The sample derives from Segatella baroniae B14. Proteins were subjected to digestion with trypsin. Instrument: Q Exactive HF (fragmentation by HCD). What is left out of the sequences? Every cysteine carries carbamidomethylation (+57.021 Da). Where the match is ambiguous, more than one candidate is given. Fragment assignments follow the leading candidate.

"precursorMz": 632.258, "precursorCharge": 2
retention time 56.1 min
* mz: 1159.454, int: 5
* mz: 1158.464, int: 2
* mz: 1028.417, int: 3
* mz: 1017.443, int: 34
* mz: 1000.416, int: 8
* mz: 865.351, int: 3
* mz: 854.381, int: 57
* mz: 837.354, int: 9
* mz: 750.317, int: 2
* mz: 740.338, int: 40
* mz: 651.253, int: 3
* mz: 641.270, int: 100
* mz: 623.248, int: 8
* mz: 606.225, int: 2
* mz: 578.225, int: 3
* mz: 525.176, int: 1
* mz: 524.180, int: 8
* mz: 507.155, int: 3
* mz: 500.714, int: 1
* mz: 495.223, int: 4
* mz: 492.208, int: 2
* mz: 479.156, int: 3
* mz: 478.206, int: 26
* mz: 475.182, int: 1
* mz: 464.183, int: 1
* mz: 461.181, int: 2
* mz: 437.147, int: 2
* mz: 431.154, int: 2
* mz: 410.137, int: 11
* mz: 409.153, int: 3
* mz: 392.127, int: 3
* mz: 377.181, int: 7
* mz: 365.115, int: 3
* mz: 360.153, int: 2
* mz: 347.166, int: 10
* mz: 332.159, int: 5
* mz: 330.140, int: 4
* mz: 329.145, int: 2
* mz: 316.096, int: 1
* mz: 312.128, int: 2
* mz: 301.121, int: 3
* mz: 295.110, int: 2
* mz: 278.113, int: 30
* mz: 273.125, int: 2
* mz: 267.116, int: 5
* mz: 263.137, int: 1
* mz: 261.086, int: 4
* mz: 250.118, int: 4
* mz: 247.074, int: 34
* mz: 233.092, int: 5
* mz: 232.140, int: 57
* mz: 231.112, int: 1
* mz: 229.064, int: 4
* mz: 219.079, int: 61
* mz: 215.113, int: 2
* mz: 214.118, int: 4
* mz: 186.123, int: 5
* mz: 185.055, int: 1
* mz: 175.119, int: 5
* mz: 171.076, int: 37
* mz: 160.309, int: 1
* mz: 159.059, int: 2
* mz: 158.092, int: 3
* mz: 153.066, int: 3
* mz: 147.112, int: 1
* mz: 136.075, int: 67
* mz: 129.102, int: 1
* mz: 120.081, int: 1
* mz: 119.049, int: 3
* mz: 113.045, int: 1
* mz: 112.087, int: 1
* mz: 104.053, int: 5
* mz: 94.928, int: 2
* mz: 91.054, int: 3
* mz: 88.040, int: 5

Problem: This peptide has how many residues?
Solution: 10 residues.

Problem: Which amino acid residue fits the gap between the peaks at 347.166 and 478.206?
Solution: Observed 131.040, residue mass 131.040, matched to methionine (M).

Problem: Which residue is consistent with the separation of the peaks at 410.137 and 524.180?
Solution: Gap 114.043: asparagine (N), residue mass 114.043.

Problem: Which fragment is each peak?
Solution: a1 (88.040), immonium M (104.053), immonium R-NH3 (112.087), immonium Y (136.075), y1-NH3 (158.092), y1 (175.119), int. NV-CO (186.123), int. NV (214.118), y2-NH3 (215.113), a2 (219.079), b2-H2O (229.064), y2 (232.140), b2 (247.074), int. YN-CO (250.118), int. VY (263.137), int. MY-CO (267.116), int. YN (278.113), int. MY (295.110), y3-NH3 (330.140), y3 (347.166), int. YNV (377.181), b3-H2O (392.127), int. MYN (409.153), b3 (410.137), y4-NH3 (461.181), y4 (478.206), y8-NH3^2 (500.714), b4-NH3 (507.155), b4 (524.180), b5-NH3 (606.225), b5 (623.248), y5 (641.270), y6 (740.338), y7-NH3 (837.354), y7 (854.381), y8-NH3 (1000.416), y8 (1017.443)

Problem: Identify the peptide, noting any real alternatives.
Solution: DMYNVYMDGR
Estimated confidence: 0.99